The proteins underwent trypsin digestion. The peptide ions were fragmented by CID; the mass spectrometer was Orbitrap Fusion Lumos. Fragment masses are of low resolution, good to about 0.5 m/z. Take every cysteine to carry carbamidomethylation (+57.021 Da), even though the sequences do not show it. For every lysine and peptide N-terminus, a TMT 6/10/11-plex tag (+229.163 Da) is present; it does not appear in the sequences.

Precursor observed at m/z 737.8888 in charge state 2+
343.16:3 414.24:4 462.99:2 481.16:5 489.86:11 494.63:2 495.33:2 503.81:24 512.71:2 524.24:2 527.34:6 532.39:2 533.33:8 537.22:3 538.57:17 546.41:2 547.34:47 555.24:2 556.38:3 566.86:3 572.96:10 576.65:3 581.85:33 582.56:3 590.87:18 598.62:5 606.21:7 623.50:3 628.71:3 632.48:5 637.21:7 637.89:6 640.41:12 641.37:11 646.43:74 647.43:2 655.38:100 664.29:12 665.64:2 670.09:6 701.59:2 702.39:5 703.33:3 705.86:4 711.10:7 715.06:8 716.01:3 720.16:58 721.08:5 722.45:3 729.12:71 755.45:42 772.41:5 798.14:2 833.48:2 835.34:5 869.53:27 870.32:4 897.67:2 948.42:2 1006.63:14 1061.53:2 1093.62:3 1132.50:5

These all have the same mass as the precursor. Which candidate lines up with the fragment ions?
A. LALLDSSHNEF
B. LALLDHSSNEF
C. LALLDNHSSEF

C, i.e. LALLDNHSSEF. Matched fragment ions of the b and y series: 15 for A, 15 for B and 19 for C.

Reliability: 99%
Matched peaks:
655.38,b10^2
729.12,precursor-H2O^2
720.16,y6
547.34,b8^2
755.45,b5
869.53,b6
503.81,b7^2
590.87,b9^2
1006.63,b7
640.41,b4
606.21,y5
527.34,b3
1132.50,y10
721.08,y6 M+1
835.34,y7
414.24,b2
343.16,b1
1093.62,b8
1061.53,y9
948.42,y8